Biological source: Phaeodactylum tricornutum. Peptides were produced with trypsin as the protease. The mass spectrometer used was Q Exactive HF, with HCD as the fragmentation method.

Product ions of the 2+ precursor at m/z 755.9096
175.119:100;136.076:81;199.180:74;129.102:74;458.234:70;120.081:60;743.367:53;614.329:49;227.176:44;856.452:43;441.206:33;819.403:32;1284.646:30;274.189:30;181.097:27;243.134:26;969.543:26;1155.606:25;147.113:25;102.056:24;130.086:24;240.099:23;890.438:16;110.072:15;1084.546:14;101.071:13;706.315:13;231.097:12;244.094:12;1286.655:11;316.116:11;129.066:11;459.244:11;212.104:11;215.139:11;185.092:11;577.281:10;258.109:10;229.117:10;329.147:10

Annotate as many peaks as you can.
E immonium at 102.056 | y1 at 175.119 | a2 at 199.180 | LE-CO internal at 215.139 | b2 at 227.176 | DL internal at 229.117 | LE internal at 243.134 | EAD internal at 316.116 | y4-NH3 at 441.206 | y4 at 458.234 | y6 at 614.329 | y7 at 743.367 | y8 at 856.452 | y9 at 969.543 | y10 at 1084.546 | y11 at 1155.606 | y12 at 1284.646

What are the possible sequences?
ILEADLLEGVPADR 99%

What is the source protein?
ATP-citrate synthase (PTTT1_LOCUS11645, A0A8J9S2J9), residues 168 to 181.